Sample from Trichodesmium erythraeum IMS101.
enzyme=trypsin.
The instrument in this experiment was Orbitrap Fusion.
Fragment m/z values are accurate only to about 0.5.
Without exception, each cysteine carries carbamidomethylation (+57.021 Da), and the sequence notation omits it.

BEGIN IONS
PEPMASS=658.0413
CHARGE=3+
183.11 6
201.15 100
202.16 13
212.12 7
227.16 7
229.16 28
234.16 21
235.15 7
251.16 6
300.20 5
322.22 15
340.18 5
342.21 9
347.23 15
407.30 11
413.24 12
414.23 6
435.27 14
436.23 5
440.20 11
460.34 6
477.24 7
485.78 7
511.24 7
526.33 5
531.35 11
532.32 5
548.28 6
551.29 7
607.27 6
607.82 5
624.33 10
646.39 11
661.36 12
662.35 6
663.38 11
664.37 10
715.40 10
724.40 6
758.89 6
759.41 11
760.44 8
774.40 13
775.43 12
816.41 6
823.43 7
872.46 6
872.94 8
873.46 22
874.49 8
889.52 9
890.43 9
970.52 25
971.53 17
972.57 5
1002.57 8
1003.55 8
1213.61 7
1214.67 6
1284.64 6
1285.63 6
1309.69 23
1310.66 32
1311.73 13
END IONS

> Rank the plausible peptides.
DLLAIHPEIPNLDAILSK (0.99)

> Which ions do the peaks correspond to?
{"201.15": "a2", "229.16": "b2", "234.16": "y2", "342.21": "b3", "347.23": "y3", "413.24": "b4", "460.34": "y4", "485.78": "y9^2", "526.33": "b5", "531.35": "y5", "646.39": "y6", "663.38": "b6", "724.40": "y13^2", "759.41": "y7", "760.44": "b7", "873.46": "y8", "874.49": "y8 M+1", "889.52": "b8", "970.52": "y9", "971.53": "y9 M+1", "1002.57": "b9", "1213.61": "b11", "1214.67": "b11 M+1", "1309.69": "y12"}